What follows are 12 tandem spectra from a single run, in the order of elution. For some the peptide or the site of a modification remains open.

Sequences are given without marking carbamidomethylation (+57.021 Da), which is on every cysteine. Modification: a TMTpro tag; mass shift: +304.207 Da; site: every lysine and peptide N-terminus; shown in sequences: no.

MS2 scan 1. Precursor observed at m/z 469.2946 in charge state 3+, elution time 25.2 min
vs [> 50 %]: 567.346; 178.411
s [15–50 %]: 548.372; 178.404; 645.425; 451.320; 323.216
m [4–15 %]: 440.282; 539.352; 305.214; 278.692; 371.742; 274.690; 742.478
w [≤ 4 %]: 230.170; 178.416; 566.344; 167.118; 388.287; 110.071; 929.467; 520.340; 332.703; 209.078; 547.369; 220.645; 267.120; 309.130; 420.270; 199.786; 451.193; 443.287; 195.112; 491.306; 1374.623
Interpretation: YVPPPPK (99%)
Species: Homo sapiens
Identified fragments: internal PP-CO 167.12 | internal PP 195.11 | y2++ 274.69 | cleaved tag 305.21 | y3++ 323.22 | y4++ 371.74 | y5++ 420.27 | a1 440.28 | y1 451.32 | a2 539.35 | y2 548.37 | b2 567.35 | y3 645.43 | y4 742.48

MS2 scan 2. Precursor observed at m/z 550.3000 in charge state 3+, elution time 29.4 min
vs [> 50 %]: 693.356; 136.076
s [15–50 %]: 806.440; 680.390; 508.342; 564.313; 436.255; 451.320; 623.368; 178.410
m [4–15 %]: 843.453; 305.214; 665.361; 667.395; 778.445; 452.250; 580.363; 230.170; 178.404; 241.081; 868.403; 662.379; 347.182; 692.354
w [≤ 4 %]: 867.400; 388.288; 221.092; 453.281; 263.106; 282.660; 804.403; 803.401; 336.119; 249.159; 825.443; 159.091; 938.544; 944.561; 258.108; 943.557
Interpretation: MQELYGDGK (99%)
Species: Homo sapiens
Identified fragments: immonium Y 136.08 | internal YG 221.09 | internal QE 258.11 | cleaved tag 305.21 | internal YGD 336.12 | b1 436.26 | y1 451.32 | y2 508.34 | b2 564.31 | y3 623.37 | y4-H2O 662.38 | a3 665.36 | y4 680.39 | b3 693.36 | a4 778.45 | b4 806.44 | y5-H2O 825.44 | y5 843.45

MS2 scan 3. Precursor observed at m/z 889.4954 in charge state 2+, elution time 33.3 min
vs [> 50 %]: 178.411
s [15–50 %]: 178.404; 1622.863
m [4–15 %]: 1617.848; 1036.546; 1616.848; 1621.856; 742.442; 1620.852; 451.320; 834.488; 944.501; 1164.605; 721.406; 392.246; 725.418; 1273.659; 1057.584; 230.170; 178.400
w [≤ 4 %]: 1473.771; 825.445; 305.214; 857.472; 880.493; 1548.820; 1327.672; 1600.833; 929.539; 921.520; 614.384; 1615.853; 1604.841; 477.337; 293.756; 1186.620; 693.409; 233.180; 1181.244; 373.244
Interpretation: SISELSDQYK (99%)
Species: Homo sapiens
Identified fragments: cleaved tag 305.21 | b1 392.25 | y1 451.32 | a2 477.34 | y2 614.38 | a4 693.41 | b4 721.41 | y3-NH3 725.42 | y3 742.44 | b5 834.49 | y4 857.47 | p-H2O++ 880.49 | b6 921.52 | y5 944.50 | b7 1036.55 | y6 1057.58 | b8 1164.61 | y7 1186.62 | y8 1273.66 | b9 1327.67

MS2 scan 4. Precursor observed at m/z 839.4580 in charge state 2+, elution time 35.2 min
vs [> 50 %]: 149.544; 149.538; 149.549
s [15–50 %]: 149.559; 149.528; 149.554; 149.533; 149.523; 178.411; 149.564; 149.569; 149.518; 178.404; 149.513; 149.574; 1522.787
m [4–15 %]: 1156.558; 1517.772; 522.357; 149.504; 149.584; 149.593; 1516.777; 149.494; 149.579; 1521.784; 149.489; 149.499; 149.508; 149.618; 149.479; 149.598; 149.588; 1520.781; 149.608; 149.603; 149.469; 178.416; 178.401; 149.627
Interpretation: GAFGEQFDAK (60%) or none of these (40%)
Identified fragments: y2 522.36 | b8 1156.56

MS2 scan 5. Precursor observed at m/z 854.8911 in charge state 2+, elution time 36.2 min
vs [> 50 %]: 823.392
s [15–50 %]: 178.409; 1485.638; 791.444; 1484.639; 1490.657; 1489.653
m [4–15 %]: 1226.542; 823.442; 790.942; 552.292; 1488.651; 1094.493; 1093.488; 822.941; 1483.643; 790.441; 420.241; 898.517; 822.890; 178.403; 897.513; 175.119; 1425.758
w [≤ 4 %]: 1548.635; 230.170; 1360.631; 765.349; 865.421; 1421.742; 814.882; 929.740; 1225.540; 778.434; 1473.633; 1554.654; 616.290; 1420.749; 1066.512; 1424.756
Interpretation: DCANVNDFFM[Oxidation]R (90%)
Species: Homo sapiens
Identified fragments: y1 175.12 | b1 420.24 | y4-CH4SO 552.29 | y4 616.29 | b4 765.35 | p-CH4SO++ 822.89 | b7 1093.49 | b7 isotope 1094.49 | y10-CH4SO 1225.54

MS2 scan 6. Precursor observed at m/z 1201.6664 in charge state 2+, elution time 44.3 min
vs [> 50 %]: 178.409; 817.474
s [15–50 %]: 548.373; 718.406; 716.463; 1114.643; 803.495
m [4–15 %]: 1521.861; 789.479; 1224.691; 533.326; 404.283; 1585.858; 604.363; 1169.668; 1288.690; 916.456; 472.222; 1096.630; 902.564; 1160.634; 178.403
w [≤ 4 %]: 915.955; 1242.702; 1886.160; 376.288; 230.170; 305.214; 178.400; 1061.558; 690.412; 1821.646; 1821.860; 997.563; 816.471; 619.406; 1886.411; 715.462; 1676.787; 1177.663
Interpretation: VEANVPM[Oxidation]VQPDVSPAPK (99%)
Species: Homo sapiens
Identified fragments: cleaved tag 305.21 | a1 376.29 | b1 404.28 | internal PM[Oxidation]VQ 472.22 | b2 533.33 | y2 548.37 | b3 604.36 | y3 619.41 | a4 690.41 | y4 716.46 | b4 718.41 | a5 789.48 | y5 803.50 | b5 817.47 | y6 902.56 | b7-CH4SO 997.56 | b7 1061.56 | y8-H2O 1096.63 | y8 1114.64 | b8 1160.63 | p-CH4SO++ 1169.67 | y9-H2O 1224.69 | y9 1242.70 | b9 1288.69 | y12-CH4SO 1521.86 | y12 1585.86

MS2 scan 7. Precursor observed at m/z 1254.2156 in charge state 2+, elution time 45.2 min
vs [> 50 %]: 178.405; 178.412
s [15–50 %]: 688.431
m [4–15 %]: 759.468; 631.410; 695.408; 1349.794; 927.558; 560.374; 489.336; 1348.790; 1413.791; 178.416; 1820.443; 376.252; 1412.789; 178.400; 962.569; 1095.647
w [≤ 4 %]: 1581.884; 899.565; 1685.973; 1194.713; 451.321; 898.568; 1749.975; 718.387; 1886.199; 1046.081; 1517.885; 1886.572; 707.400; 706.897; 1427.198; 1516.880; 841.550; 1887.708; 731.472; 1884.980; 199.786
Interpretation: ALAQAPAPAPGPAQGPLPM[Oxidation]K (99%)
Species: Homo sapiens
Identified fragments: b1 376.25 | y1 451.32 | b2 489.34 | b3 560.37 | y3-CH4SO 631.41 | b4 688.43 | y3 695.41 | y11++ 706.90 | y11++ isotope 707.40 | a5 731.47 | b5 759.47 | y5-CH4SO 841.55 | y6-CH4SO 898.57 | a7 899.57 | b7 927.56 | y6 962.57 | b9 1095.65 | y9-CH4SO 1194.71 | y11-CH4SO 1348.79 | y11-CH4SO isotope 1349.79 | y11 1412.79 | y11 isotope 1413.79 | y13-CH4SO 1516.88 | y13-CH4SO isotope 1517.89

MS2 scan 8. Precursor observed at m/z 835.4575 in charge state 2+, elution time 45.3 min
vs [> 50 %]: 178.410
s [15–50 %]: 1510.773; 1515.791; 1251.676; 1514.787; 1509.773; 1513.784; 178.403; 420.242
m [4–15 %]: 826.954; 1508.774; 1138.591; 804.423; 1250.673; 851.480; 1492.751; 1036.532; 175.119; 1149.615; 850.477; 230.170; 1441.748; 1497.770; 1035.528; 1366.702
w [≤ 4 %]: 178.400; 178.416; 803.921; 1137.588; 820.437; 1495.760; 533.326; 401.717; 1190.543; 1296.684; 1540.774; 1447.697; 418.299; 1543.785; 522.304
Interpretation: DLGTESQIFISR (90%)
Species: Homo sapiens
Identified fragments: y1 175.12 | b1 420.24 | y4 522.30 | b2 533.33 | b5 820.44 | y7 850.48 | b7 1035.53 | y10 1137.59 | y11 1250.67

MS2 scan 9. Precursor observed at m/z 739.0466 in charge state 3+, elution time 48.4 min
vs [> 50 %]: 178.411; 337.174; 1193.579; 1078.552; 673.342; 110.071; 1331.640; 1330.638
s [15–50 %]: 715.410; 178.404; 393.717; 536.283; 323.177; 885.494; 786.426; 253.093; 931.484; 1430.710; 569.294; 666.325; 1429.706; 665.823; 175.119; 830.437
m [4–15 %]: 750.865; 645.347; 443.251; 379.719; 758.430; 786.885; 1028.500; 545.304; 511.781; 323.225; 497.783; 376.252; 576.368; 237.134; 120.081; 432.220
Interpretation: ACHLVHDFTDAVIQER (99%)
Species: Homo sapiens
Identified fragments: immonium H 110.07 | immonium F 120.08 | y1 175.12 | internal VH 237.13 | internal HD 253.09 | b3++ 337.17 | b1 376.25 | b4++ 393.72 | y3 432.22 | b5++ 443.25 | b6++ 511.78 | b2 536.28 | y4 545.30 | b7++ 569.29 | a3 645.35 | y11++ 665.82 | y11++ isotope 666.33 | b3 673.34 | y6 715.41 | b10++ 750.87 | a4 758.43 | b4 786.43 | y7 830.44 | b5 885.49 | y8 931.48 | y9 1078.55 | y10 1193.58 | y11 1330.64 | y11 isotope 1331.64 | y12 1429.71 | y12 isotope 1430.71

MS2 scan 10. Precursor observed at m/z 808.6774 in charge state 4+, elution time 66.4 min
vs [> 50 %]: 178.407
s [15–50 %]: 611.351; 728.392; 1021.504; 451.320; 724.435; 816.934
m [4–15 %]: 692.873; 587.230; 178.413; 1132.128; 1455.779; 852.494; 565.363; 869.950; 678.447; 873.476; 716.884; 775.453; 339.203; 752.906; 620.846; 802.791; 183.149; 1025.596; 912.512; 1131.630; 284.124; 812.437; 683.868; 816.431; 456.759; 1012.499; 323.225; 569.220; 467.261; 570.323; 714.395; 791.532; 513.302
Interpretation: DIIEHLNTSGAPADTSDPLQQICK (99%)
Species: Homo sapiens
Identified fragments: internal PAD 284.12 | internal PLQ 339.20 | y1 451.32 | b5++ 456.76 | internal PLQQ 467.26 | b6++ 513.30 | b7++ 570.32 | internal PADTSD 587.23 | y2 611.35 | b8++ 620.85 | b10-H2O++ 683.87 | b10++ 692.87 | y3 724.44 | b11++ 728.39 | b4 775.45 | b13++ 812.44 | y4 852.49 | b14++ 869.95 | b5 912.51 | b17-H2O++ 1012.50 | b17++ 1021.50 | b6 1025.60 | b11 1455.78

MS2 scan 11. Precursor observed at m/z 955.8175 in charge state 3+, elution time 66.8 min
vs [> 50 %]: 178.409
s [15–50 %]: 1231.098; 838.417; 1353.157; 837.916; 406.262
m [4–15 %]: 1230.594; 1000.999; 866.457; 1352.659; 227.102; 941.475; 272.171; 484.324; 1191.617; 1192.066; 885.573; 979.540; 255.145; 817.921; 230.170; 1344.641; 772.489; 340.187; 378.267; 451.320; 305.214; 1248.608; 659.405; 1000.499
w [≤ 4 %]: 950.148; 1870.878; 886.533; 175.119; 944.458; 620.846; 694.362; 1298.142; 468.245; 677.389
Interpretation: TPSFELPDASERPPTYCELVPR (90%)
Species: Homo sapiens
Identified fragments: y1 175.12 | y2-NH3 255.15 | y2 272.17 | cleaved tag 305.21 | internal ELP 340.19 | a1 378.27 | b1 406.26 | y4 484.32 | y11++ 694.36 | b12++ 817.92 | y14++ 837.92 | y14++ isotope 838.42 | b5 866.46 | p-NH3+++ 950.15 | b6 979.54 | y17++ 1000.50 | b8 1191.62 | y21++ 1230.59 | y21++ isotope 1231.10

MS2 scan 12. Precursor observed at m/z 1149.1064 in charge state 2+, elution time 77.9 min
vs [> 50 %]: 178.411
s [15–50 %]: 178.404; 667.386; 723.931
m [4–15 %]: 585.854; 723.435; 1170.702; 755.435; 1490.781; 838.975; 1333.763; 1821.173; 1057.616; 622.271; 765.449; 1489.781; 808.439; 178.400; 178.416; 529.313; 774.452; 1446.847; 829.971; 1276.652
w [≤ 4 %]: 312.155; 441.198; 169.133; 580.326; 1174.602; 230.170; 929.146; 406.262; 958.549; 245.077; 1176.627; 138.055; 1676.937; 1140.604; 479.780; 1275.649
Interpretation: TSSLDTITGPYLTGQWPR (90%)
Species: Homo sapiens
Identified fragments: b1 406.26 | b3 580.33 | b5 808.44 | p-NH3++ 1140.60 | y10 1174.60 | y11 1275.65 | y13 1489.78 | y13 isotope 1490.78

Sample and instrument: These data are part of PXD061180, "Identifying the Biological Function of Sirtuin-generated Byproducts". The biological source of the sample is Homo sapiens. Sample details: strain: HCT116; material: cell lysate; extract: soluble fraction after 48-58 °C heat gradient; multiplexed treatments: water control, O-acetyl-ADP-ribose, ADP-ribose, nicotinamide, NAD, AMP (1 mM each). The digestion used trypsin. Instrument used: Orbitrap Fusion Lumos. Fragmentation used: HCD.